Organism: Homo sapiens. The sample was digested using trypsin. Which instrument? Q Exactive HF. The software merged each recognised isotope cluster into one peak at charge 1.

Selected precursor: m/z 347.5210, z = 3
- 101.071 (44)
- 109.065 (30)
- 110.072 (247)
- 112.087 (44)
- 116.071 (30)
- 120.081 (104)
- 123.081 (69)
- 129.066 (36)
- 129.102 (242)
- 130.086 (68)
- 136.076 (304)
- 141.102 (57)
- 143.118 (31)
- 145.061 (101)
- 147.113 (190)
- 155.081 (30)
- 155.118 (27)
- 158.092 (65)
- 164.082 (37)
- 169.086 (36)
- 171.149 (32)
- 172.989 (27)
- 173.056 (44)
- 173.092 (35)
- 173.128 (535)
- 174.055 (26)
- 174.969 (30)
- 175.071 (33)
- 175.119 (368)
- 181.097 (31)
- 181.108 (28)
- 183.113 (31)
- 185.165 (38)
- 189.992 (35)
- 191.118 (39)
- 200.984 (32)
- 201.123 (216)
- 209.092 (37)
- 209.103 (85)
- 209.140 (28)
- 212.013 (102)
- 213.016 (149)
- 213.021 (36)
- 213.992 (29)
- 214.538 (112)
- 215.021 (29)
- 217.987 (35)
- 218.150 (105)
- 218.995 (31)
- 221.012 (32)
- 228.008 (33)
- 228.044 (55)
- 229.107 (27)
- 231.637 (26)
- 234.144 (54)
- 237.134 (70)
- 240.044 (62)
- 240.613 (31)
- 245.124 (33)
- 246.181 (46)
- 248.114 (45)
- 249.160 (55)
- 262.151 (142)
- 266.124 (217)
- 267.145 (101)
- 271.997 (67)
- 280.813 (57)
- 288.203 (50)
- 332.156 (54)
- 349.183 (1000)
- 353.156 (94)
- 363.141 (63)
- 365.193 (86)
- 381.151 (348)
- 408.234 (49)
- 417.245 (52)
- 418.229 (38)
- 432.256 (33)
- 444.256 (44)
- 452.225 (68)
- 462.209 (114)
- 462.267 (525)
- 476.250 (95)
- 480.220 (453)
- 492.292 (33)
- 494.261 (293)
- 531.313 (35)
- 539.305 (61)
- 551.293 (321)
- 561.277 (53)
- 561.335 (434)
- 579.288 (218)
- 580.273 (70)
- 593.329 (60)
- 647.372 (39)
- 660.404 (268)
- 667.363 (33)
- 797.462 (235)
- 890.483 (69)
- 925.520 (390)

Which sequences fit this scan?
DGAHVVISSR
Confidence: 99%
Competing matches: n/a

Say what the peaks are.
y3 (349.18), IS-CO internal (173.13), y4 (462.27), b5 (480.22), y5 (561.34), y9 (925.52), y1 (175.12), b4 (381.15), a6 (551.29), y6 (660.40), immonium H (110.07), y7 (797.46), b6 (579.29), GAH internal (266.12), IS internal (201.12), y2 (262.15), b5-H2O (462.21), a2 (145.06), a4 (353.16), GAHV internal (365.19), AH internal (209.10), HV internal (237.13), a5 (452.23), y1-NH3 (158.09), b4-H2O (363.14), y3-NH3 (332.16), b6-H2O (561.28), b2 (173.06), GA-CO internal (101.07), y4-H2O (444.26), immonium R-NH3 (112.09), GA internal (129.07), SS internal (175.07), y2-NH3 (245.12), IS-H2O internal (183.11), b5 2+ (240.61), HV-CO internal (209.14), AH-CO internal (181.11), y4 2+ (231.64)

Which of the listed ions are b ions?
b2, b4, b5 and b6.